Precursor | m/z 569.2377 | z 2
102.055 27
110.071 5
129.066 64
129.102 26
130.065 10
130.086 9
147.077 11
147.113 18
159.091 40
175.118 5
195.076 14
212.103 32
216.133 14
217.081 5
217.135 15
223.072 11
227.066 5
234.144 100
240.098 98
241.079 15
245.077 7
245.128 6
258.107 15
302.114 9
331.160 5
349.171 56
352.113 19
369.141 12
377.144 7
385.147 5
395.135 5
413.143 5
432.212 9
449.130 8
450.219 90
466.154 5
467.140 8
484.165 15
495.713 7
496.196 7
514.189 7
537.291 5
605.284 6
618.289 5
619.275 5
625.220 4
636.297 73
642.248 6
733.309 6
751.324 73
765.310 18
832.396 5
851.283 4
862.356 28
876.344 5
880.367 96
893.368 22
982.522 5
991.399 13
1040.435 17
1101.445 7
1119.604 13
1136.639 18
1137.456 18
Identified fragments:
147.113: y1 +K
234.144: y2 +S
349.171: y3 +D
450.219: y4 +T
636.297: y5 +W
751.324: y6 +D
880.367: y7 +E
258.107: b2 +EQ
129.102: y1-18
130.086: y1-17
216.133: y2-18
331.160: y3-18
432.212: y4-18
618.289: y5-18
619.275: y5-17
733.309: y6-18
862.356: y7-18
991.399: y8-17
495.713: y8-18(2+)
240.098: b2-18
241.079: b2-17
369.141: b3-18
484.165: b4-18
102.055: a1
217.081: internal-TD
227.066: internal-ED-18
245.077: internal-ED
302.114: internal-DW
159.091: imm. W
Best hit: EQEDWTDSK, probability 99%
Mods: none
Calculated mass: 1136.4622 Da
Share of listed intensity explained: 69%
Bond coverage: 7 of 8
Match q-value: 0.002

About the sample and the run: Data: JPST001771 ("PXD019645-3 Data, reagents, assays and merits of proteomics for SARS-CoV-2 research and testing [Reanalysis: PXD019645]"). Conditions of this sample: material: cells. The proteins underwent trypsin digestion. MS used: Orbitrap Fusion Lumos.